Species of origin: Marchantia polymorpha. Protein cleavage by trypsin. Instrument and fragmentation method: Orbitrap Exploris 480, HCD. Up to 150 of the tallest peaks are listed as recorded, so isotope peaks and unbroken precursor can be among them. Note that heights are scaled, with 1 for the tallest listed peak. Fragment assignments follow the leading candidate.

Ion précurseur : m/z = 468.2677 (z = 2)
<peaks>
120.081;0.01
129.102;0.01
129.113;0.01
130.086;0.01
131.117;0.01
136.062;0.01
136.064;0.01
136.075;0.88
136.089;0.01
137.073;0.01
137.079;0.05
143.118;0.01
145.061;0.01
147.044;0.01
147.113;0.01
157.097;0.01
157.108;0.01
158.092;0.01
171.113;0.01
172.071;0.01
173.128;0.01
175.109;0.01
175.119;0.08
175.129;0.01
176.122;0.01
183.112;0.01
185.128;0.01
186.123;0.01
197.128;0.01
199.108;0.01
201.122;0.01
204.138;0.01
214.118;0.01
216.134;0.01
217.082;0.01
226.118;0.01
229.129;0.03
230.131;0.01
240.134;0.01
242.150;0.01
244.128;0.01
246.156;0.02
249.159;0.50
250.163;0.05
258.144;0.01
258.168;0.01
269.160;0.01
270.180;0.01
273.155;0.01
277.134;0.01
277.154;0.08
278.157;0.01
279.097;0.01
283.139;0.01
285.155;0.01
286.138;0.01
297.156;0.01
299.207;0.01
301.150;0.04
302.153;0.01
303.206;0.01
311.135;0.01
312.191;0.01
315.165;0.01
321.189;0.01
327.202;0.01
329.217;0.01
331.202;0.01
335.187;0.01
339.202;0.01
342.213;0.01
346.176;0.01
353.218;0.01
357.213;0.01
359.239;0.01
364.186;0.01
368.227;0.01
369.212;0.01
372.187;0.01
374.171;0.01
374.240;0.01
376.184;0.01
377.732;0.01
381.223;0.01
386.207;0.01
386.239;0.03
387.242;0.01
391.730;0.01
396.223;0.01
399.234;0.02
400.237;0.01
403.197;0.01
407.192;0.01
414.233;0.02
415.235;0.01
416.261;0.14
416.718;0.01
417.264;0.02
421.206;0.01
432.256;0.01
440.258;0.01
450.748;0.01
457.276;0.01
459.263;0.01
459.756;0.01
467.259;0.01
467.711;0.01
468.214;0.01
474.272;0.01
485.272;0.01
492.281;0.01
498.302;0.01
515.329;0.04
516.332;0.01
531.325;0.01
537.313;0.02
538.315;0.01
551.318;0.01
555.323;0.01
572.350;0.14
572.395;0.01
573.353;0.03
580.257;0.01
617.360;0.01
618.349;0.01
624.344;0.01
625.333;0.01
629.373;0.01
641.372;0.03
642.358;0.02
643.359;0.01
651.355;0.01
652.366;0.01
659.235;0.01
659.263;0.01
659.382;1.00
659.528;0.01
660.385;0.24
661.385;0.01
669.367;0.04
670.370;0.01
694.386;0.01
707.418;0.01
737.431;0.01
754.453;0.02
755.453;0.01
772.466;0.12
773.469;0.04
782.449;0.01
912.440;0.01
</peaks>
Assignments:
- internal GV-28, 129.102
- R immonium, 129.113
- Y immonium, 136.075
- Y immonium 13C, 137.079
- internal GI-28, 143.118
- internal SG, 145.061
- internal GV, 157.097
- y1-18, 157.108
- y1-17, 158.092
- internal GI, 171.113
- internal LS-28, 173.128
- y1, 175.119
- y1 13C, 176.122
- internal LS-18, 183.112
- internal IA, 185.128
- internal LS, 201.122
- internal GVG, 214.118
- internal SGV-18, 226.118
- y2-17, 229.129
- y2-17 13C, 230.131
- internal LSG-18, 240.134
- internal GIA, 242.150
- internal SGV, 244.128
- y2, 246.156
- a2, 249.159
- a2 13C, 250.163
- internal LSG, 258.144
- y5^2, 258.168
- internal VGI, 270.180
- b2, 277.154
- b2 13C, 278.157
- internal SGVG, 301.150
- internal SGVG 13C, 302.153
- y7-18^2, 321.189
- internal GVGI, 327.202
- y3-17, 342.213
- b3-18, 346.176
- internal LSGV, 357.213
- y3, 359.239
- b3, 364.186
- y8-18^2, 377.732
- y4-17, 399.234
- y4-17 13C, 400.237
- b4-18, 403.197
- y4, 416.261
- y4 13C, 417.264
- b4, 421.206
- p-18^2, 459.263
- p-17^2, 459.756
- y5-17, 498.302
- y5, 515.329
- y5 13C, 516.332
- y6-17, 555.323
- y6, 572.350
- y6 13C, 573.353
- y7-18, 641.372
- y7-17, 642.358
- y7-17 13C, 643.359
- y7, 659.382
- y7 13C, 660.385
- y7 13C2, 661.385
- y8-18, 754.453
- y8-18 13C, 755.453
- y8, 772.466
- y8 13C, 773.469
Candidate: YLSGVGIAR
Match confidence: near certain, 99%
Modifications: none
Precursor mass error: -3.0 ppm
Matched intensity: 90%
Bond coverage: 8 of 8
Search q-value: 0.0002